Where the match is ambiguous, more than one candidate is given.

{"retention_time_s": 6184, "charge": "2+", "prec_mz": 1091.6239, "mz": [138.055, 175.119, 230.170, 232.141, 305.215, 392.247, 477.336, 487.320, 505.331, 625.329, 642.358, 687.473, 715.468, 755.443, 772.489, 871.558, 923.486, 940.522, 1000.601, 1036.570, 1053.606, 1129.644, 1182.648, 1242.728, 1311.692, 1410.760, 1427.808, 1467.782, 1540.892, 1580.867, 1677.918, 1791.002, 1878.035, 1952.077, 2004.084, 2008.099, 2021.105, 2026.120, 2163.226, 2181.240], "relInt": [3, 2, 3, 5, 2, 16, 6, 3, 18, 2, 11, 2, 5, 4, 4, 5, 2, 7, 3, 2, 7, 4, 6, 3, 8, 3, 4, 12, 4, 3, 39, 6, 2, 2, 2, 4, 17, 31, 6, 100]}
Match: (tmtpro)-SLPLGVEELGQLPLAEGR (prob. 99%)
Mods: a TMTpro tag on the N-terminus
Calculated mass: 2181.2330 Da
Matched intensity: 54%
Bonds covered: 13 of 17
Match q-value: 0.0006
Protein's organism: Rattus norvegicus
Precursor neutral mass: 2181.233 Da
Peak identities: 175.119 [y1], 232.141 [y2], 642.358 [y6], 755.443 [y7], 940.522 [y9], 1053.606 [y10], 1182.648 [y11], 1311.692 [y12], 1410.760 [y13], 1467.782 [y14], 1580.867 [y15], 1677.918 [y16], 1791.002 [y17], 392.247 [b1], 505.331 [b2], 715.468 [b4], 772.489 [b5], 871.558 [b6], 1000.601 [b7], 1129.644 [b8], 1242.728 [b9], 1427.808 [b11], 1540.892 [b12], 625.329 [y6-NH3], 1036.570 [y10-NH3], 487.320 [b2-H2O], 477.336 [a2], 687.473 [a4], 305.215 [cleaved tag]

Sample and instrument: The sample was sourced from Rattus norvegicus. The sample: material: hippocampus; time: young adult (8 weeks old at start); tmt mix: ethanol gavage and water gavage rats; fraction: 3. The peptides come from proteins digested with trypsin. These spectra were measured on Q Exactive HF.